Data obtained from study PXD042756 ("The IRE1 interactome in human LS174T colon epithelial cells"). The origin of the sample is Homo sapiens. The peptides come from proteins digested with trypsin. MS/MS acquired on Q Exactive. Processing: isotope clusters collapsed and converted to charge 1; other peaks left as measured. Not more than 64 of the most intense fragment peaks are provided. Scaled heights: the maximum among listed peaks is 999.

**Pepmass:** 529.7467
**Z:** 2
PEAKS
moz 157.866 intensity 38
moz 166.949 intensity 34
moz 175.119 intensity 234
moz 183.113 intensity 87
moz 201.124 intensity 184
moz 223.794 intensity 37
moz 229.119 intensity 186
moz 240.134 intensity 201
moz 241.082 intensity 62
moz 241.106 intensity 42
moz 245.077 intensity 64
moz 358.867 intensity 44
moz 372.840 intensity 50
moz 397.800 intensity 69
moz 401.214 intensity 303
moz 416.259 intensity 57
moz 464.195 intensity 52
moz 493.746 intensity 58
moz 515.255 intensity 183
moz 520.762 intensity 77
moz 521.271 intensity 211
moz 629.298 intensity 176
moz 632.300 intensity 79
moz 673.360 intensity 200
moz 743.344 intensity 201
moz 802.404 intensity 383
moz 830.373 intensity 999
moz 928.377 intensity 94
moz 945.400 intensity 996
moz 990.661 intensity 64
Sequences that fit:
  IDSNNNPER | 0.99
Modified residues: none
Formula: C41H67N15O18
Monoisotopic mass: 1057.4789 Da
Mass error: -0.0 ppm
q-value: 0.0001
Organism: Homo sapiens
Precursor neutral mass: 1057.479 Da
Fragment annotation:
175.119 → y1
201.124 → a2
229.119 → b2
401.214 → y3
464.195 → y8-H2O^2
515.255 → y4
629.298 → y5
743.344 → y6
830.373 → y7
928.377 → y8-NH3
945.400 → y8